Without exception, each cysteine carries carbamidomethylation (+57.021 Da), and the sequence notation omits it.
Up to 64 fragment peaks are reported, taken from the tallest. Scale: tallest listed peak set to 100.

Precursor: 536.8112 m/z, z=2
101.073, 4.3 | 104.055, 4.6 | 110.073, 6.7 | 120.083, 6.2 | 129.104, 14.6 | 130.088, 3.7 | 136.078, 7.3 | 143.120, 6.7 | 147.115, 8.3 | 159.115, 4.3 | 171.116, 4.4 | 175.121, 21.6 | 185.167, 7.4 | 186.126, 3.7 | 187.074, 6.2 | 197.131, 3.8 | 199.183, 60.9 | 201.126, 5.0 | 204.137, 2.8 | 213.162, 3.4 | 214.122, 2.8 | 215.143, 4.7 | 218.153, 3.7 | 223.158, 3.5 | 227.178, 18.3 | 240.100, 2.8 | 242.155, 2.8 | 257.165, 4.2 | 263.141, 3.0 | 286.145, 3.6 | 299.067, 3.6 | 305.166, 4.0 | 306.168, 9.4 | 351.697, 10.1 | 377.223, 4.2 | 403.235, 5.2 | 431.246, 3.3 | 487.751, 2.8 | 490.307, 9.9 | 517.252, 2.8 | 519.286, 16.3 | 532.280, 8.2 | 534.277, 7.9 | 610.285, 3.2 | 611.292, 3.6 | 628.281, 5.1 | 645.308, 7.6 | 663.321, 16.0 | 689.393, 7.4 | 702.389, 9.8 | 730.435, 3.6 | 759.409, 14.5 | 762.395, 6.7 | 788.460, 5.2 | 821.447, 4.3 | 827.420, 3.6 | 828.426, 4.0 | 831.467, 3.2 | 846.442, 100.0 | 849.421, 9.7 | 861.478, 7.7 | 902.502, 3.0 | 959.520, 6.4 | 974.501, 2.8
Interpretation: IISGPDITTR
Confidence: 99%
Elemental formula: C46H81N13O16
Error: +14.4 ppm
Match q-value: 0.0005
Protein match: Ribonuclease J (rnj, A0AAW9K6W0)
Order not fixed by the main ion series: P5-D6
Fragment annotation: 175.121 (y1), 197.131 (int(IT-H2O)), 199.183 (a2), 201.126 (int(IS)), 215.143 (int(IT)), 227.178 (b2), 351.697 (y6^2), 377.223 (y3), 490.307 (y4), 702.389 (y6), 759.409 (y7), 828.426 (y8-H2O), 846.442 (y8), 959.520 (y9)
Probably co-isolated: KMEQQLSVMENAAK, charge 3, m/z 536.28; its peaks: 147.115 (y1), 218.153 (y2), 403.235 (y4), 517.252 (b4), 532.280 (y5), 645.308 (b5), 663.321 (y6), 762.395 (y7), 849.421 (y8)

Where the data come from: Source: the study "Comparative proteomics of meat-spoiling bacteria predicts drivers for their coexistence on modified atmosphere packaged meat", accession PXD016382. Experimental condition: material: bacterial cells; medium: meat simulation medium; time: exponential growth phase. The protease used was trypsin. Fragmentation by HCD; spectra measured on Q Exactive HF-X.